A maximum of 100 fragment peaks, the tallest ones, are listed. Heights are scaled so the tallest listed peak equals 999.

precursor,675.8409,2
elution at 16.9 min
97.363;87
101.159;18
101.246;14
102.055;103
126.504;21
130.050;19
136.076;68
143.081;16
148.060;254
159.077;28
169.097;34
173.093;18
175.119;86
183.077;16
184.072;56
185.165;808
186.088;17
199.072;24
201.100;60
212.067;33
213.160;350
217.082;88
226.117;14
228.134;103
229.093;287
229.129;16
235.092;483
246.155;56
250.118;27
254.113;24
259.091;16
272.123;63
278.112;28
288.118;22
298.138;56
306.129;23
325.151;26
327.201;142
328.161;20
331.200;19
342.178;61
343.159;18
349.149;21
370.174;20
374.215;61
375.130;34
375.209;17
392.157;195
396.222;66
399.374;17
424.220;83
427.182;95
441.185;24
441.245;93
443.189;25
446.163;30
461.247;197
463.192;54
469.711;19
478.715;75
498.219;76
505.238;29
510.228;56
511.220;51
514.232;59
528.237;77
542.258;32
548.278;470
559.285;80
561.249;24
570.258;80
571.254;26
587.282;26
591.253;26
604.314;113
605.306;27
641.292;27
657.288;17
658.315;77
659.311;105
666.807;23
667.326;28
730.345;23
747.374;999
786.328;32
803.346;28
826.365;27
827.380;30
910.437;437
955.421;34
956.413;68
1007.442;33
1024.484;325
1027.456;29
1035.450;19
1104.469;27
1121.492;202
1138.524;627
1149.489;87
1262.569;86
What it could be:
1. VINNYAQSSGAAR (prob. 0.99)
Modifications: none
Calculated mass: 1349.6688 Da
Matched intensity: 66%
Taxon: Paracoccus denitrificans
Stretches of unproven order: V1-I2, A6-Q7, G10-A11
Fragment matches: 136.076: imm. Y, 143.081: int. AA, 175.119: y1+, 185.165: a2+, 201.100: int. NN-CO, 213.160: b2+, 228.134: int. IN, 229.093: int. NN, 229.129: y2-NH3+, 246.155: y2+, 250.118: int. NY-CO, 278.112: int. NY, 327.201: b3+, 342.178: int. INN, 349.149: int. NYA, 374.215: y4+, 392.157: int. NNY, 424.220: b4-NH3+, 441.245: b4+, 461.247: y5+, 463.192: int. NNYA, 505.238: int. INNY, 548.278: y6+, 561.249: y11-NH3++, 587.282: b5-NH3+, 604.314: b5+, 658.315: b6-NH3+, 659.311: y7-NH3+, 667.326: parent-NH3++, 730.345: y8-NH3+, 747.374: y8+, 910.437: y9+, 1024.484: y10+, 1121.492: y11-NH3+, 1138.524: y11+

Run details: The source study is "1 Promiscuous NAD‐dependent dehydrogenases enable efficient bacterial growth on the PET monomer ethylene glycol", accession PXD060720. The specimen is from Paracoccus denitrificans SD1. Sample details: material: cells. The peptides result from digestion with trypsin. The instrument was Orbitrap Exploris 480, and the fragmentation method was HCD.